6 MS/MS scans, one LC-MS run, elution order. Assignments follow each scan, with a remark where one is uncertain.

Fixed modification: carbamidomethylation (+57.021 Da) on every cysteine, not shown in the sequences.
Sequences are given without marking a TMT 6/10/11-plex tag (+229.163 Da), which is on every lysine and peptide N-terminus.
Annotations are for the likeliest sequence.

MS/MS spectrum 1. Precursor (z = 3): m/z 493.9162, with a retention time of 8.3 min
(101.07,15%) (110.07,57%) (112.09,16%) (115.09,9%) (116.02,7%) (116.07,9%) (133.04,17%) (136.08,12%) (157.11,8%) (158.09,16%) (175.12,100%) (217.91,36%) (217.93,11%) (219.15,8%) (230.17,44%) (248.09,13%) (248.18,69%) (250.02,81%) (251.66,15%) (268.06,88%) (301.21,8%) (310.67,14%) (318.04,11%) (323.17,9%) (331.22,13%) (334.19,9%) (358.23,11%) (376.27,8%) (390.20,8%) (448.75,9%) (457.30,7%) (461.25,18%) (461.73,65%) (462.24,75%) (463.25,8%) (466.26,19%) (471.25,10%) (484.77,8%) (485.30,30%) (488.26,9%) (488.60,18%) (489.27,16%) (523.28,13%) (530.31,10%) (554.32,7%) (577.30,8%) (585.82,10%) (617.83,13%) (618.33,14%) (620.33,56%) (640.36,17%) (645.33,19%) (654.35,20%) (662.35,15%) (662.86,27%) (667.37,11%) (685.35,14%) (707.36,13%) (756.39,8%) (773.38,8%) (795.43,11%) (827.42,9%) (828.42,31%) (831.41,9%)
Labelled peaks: 175.12 = y1 +R | 466.26 = y4 +PGH | 523.28 = y5 +G | 620.33 = y6 +P | 310.67 = y6++ | 707.36 = y7 +S | 331.22 = b1 +T | 485.30 = b3 +PG | 645.33 = b4 +C | 773.38 = b5 +Q | 157.11 = y1-H2O | 158.09 = y1-NH3 | 457.30 = a3 | 101.07 = immonium Q | 110.07 = immonium H | 112.09 = immonium R-NH3 | 133.04 = immonium C(cam) | 230.17 = tag ion
ID: TPGCQSPGPGHR
How sure: very high
Alternative assignments: none found
Species: Rattus norvegicus

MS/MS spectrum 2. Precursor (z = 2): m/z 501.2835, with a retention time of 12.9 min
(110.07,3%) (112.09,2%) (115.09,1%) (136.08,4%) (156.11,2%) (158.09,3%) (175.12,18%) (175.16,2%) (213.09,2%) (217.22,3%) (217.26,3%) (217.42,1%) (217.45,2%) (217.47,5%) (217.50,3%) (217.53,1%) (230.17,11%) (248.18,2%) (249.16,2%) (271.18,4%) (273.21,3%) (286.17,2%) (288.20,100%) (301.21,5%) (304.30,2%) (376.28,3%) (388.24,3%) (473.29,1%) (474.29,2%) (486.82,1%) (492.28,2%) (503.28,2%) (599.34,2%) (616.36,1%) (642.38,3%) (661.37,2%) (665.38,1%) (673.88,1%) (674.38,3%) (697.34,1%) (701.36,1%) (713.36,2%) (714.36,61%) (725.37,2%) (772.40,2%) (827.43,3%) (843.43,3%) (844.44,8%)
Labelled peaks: 175.12 = y1 +R | 288.20 = y2 +L | 701.36 = y6 | 301.21 = b1 +A | 388.24 = b2 +S | 599.34 = b4 +NP | 714.36 = b5 +D | 158.09 = y1-NH3 | 271.18 = y2-NH3 | 697.34 = b5-NH3 | 273.21 = a1 | 474.29 = a3 | 492.28 = parent-H2O++ | 213.09 = int(PD) | 112.09 = immonium R-NH3 | 230.17 = tag ion
ID: ASNPDLR
How sure: low
Alternative assignments: none found

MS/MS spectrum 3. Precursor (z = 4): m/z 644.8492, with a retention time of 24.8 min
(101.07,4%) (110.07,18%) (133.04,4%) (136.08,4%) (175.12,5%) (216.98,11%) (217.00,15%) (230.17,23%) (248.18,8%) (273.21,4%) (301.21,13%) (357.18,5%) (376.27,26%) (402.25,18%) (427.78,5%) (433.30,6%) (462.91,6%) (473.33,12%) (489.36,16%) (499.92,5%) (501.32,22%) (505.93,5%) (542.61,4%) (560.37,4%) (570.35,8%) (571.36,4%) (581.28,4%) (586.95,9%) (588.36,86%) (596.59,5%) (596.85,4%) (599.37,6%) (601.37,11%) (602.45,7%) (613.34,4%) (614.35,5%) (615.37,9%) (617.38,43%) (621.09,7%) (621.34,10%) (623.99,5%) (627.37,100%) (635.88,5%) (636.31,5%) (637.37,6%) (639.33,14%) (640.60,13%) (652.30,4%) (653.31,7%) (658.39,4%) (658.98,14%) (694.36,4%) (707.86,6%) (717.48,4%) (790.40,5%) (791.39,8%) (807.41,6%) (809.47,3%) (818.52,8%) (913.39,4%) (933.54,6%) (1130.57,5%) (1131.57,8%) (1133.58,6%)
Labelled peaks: 376.27 = y1 +K | 489.36 = y2 +L | 602.45 = y3 +L | 717.48 = y4 +D | 818.52 = y5 +T | 933.54 = y6 +D | 639.33 = b7++ | 707.86 = b8++ +H | 505.93 = b9+++ +T | 586.95 = b11+++ +QD | 658.98 = b13+++ +TD | 640.60 = parent-NH3++++ | 101.07 = immonium Q | 110.07 = immonium H | 133.04 = immonium C(cam) | 230.17 = tag ion
ID: KEASQCDHTQDTDLLK
How sure: high
Alternative assignments: none found

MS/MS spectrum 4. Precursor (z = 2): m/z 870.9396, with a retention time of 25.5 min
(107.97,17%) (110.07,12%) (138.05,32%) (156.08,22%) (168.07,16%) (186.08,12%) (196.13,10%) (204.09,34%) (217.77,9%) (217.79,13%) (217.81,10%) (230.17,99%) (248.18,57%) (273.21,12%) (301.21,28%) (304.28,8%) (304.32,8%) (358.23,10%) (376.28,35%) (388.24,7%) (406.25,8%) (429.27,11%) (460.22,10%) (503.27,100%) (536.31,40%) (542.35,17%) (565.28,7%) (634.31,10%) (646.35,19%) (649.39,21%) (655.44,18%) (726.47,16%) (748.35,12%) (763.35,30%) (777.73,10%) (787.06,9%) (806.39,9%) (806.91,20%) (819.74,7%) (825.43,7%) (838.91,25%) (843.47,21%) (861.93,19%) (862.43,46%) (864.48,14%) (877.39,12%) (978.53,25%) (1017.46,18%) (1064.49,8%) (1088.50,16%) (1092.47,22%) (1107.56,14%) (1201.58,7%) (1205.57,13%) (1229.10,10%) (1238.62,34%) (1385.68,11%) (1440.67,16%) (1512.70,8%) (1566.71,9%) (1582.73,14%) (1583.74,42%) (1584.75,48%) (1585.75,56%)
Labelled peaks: no ion series assigned
ID: no confident match

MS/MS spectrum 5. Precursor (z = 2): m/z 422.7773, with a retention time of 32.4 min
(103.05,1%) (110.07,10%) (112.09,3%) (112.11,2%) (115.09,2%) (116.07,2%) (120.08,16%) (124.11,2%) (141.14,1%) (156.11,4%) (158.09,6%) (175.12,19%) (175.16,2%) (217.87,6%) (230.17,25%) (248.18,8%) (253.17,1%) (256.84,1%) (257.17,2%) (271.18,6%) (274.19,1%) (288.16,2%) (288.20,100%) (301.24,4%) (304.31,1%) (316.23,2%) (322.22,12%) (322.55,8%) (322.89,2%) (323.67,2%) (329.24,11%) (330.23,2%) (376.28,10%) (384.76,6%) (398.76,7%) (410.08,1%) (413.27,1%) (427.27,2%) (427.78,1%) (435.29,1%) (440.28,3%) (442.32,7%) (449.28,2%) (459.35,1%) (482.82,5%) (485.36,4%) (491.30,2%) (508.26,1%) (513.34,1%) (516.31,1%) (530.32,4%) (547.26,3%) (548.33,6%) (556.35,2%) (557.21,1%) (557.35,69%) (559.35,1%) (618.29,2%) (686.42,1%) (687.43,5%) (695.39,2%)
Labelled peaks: no ion series assigned
ID: unidentified

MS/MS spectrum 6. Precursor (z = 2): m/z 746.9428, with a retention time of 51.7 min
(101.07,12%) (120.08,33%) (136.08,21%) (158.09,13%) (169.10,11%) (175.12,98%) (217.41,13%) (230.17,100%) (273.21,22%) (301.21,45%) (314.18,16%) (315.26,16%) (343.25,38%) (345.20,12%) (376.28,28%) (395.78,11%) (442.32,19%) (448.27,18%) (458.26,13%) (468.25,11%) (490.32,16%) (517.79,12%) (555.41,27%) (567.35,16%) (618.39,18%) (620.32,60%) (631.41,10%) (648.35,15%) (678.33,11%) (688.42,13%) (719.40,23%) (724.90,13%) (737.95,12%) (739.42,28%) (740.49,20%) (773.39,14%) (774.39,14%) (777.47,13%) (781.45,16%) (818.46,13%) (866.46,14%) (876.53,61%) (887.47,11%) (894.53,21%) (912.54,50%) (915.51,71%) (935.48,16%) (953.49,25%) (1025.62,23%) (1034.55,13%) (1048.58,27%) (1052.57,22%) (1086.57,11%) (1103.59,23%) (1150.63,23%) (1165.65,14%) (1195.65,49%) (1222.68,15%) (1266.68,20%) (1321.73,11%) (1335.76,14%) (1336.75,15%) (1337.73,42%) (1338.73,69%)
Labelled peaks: 175.12 = y1 +R | 1150.63 = y9 | 343.25 = b1 +I | 490.32 = b2 +F | 618.39 = b3 +Q | 781.45 = b4 +Y | 894.53 = b5 +L | 158.09 = y1-NH3 | 315.26 = a1 | 101.07 = immonium Q | 120.08 = immonium F | 136.08 = immonium Y | 230.17 = tag ion
ID: IFQYLPLVDR
How sure: moderate
Alternative assignments: none found

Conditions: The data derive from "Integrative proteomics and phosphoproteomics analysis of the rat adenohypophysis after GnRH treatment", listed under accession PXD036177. Organism(s): Rattus norvegicus. Sample conditions: material: adenohypophysis; multiplexed conditions: negative control and GnRH (gonadorelin) treated. Digestion was done with trypsin. MS instrument: Q Exactive HF | fragmentation: HCD.